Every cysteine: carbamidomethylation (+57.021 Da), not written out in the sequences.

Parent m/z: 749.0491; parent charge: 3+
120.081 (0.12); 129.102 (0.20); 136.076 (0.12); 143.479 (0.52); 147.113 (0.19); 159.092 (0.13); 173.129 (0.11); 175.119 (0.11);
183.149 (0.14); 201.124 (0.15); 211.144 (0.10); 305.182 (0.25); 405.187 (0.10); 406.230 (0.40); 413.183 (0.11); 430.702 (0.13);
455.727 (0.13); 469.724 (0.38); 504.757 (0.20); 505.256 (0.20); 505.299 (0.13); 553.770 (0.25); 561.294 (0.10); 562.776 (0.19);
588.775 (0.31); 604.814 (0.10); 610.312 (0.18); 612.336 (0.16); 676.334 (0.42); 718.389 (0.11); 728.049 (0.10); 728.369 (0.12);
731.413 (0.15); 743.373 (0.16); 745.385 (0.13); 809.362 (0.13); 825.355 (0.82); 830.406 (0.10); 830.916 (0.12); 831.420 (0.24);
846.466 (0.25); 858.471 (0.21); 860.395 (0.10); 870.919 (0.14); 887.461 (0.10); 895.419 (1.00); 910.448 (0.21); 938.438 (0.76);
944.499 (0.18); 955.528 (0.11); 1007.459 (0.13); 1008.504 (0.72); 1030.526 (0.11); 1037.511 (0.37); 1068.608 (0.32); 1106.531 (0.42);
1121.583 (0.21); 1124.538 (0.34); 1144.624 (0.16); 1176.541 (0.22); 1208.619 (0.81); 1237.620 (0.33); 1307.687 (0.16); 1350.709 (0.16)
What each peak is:
- y1, 147.113
- y3, 305.182
- y4, 406.230
- y5, 505.299
- y8, 895.419
- y9, 1008.504
- y9²⁺, 504.757
- y10, 1121.583
- y10²⁺, 561.294
- y11, 1208.619
- y11²⁺, 604.814
- y12, 1307.687
- b7, 825.355
- b7²⁺, 413.183
- b8, 938.438
- b8²⁺, 469.724
- b9, 1037.511
- b10, 1124.538
- b10²⁺, 562.776
- b11, 1237.620
- b12, 1350.709
- b15²⁺, 870.919
- y2-NH3, 201.124
- y8-CH4SO, 831.420
- y9-CH4SO, 944.499
- y11-CH4SO, 1144.624
- b10-H2O, 1106.531
- b10-H2O²⁺, 553.770
- b11-H2O²⁺, 610.312
- a2, 129.102
- a8, 910.448
- precursor-NH3³⁺, 743.373
- imm(Y), 136.076
- y9²⁺+i, 505.256
Top candidate: GVRDYAM(diox)IVSLLM(ox)NEVTSAK
Assignment confidence: strong, 85%
Modifications: dioxidation on M7 and oxidation on M13 | Calculated mass: 2244.1130 Da | Error: +5.5 ppm | Intensity explained: 68% | Backbone bonds with an ion: 10 of 19 | Order not fixed by the main ion series: G1-M7, M13-E15, S18-A19

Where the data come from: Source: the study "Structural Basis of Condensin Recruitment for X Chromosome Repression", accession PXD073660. This one is from Caenorhabditis elegans. Conditions of this sample: treatment: BS3 cross-linking; dose: 0.5 mM BS3; extract: in-gel trypsin digest of cross-linked bands. Protease for the digest: trypsin. The peptides were measured on Orbitrap Ascend.